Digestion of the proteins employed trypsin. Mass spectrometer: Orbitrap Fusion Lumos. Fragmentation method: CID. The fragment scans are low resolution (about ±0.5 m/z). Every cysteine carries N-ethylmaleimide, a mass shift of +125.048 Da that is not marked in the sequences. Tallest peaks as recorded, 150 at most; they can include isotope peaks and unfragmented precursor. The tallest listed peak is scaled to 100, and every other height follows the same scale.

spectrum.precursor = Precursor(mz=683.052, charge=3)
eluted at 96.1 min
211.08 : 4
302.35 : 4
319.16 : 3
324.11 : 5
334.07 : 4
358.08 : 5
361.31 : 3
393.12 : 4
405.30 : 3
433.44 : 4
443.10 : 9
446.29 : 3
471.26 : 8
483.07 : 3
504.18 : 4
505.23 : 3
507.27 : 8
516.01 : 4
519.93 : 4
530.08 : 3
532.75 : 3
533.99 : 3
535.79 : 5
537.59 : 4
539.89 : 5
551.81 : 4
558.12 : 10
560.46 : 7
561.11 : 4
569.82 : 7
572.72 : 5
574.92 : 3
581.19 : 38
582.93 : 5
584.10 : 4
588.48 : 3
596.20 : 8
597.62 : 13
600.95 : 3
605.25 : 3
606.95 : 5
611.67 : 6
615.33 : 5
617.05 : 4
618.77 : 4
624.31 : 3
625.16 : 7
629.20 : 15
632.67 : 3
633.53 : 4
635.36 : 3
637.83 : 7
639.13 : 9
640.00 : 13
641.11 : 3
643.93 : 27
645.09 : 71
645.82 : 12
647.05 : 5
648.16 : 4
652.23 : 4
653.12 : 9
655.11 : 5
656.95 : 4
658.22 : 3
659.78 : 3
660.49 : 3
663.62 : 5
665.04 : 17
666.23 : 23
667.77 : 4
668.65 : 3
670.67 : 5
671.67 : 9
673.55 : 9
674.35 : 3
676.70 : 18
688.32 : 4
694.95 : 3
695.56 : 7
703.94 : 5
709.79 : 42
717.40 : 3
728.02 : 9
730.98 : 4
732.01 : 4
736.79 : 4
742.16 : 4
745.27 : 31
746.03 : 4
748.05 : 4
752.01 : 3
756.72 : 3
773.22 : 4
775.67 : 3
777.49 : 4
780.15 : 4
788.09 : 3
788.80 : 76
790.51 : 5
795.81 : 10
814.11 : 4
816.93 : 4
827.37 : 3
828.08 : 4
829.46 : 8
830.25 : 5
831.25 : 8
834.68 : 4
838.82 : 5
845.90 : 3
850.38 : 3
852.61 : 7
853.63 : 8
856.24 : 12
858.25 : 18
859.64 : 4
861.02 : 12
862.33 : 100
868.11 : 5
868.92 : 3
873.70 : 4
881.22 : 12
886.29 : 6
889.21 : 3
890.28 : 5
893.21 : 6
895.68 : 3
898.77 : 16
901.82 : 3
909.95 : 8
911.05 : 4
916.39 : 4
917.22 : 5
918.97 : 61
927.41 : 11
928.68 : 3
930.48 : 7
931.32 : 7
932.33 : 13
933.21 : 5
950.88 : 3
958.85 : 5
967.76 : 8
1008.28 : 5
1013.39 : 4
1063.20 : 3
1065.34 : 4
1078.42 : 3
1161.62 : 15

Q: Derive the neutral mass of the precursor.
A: 2046.134 Da, from (m/z − 1.00728) × 3.

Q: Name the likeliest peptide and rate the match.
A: LPIFSASGLPHANLAAQIAR (very strong, 99%)

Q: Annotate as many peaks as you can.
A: {"211.08": "b(2)", "324.11": "b(3)", "443.10": "a(4)", "558.12": "y(5) or b(5)", "581.19": "y(11)^2+", "629.20": "y(6) or b(6)", "653.12": "b(13)^2+", "666.23": "y(13)^2+", "709.79": "y(14)^2+ or b(14)^2+", "745.27": "y(15)^2+ or b(15)^2+", "773.22": "b(8)", "788.80": "y(16)^2+", "856.24": "y(8)", "862.33": "y(17)^2+", "886.29": "b(9)", "909.95": "y(18)-H2O^2+", "918.97": "y(18)^2+", "927.41": "y(9)", "1161.62": "y(11)"}